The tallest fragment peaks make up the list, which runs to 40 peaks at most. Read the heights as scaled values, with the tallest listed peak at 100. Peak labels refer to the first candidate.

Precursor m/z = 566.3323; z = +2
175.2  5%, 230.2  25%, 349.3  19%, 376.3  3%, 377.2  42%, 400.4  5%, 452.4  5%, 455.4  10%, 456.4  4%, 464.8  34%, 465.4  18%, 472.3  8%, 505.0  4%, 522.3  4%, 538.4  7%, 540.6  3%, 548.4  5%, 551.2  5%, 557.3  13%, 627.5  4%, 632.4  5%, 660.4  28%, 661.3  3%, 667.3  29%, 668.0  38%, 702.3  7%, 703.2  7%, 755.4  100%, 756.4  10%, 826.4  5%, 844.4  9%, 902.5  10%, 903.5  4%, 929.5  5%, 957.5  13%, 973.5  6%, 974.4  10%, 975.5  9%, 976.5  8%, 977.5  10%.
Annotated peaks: y1 +R 175.2; y4 +PSL 472.3; y6 +PW 755.4; b1 +(tmt)-F 377.2; b3 +PW 660.4; b5 +PS 844.4; b6 +L 957.5; b5-H2O 826.4; a1 349.3; a3 632.4; a6 929.5; p-H2O++ 557.3; b3 isotope 661.3; y6 isotope 756.4
Proposed sequence: (tmt)-FPWPSLR - probable
PTMs: a TMT 6/10/11-plex tag on the N-terminus
Elemental formula: C53[13C]4H83N12[15N]O11
Theoretical neutral mass: 1130.6440 Da
Bonds covered: 4 of 6
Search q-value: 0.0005
Precursor neutral mass: 1130.650 Da

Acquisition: The sample comes from Mus musculus. Protease: trypsin. Instrument: LTQ Orbitrap Velos, CID. The fragment scans are low resolution (about ±0.5 m/z).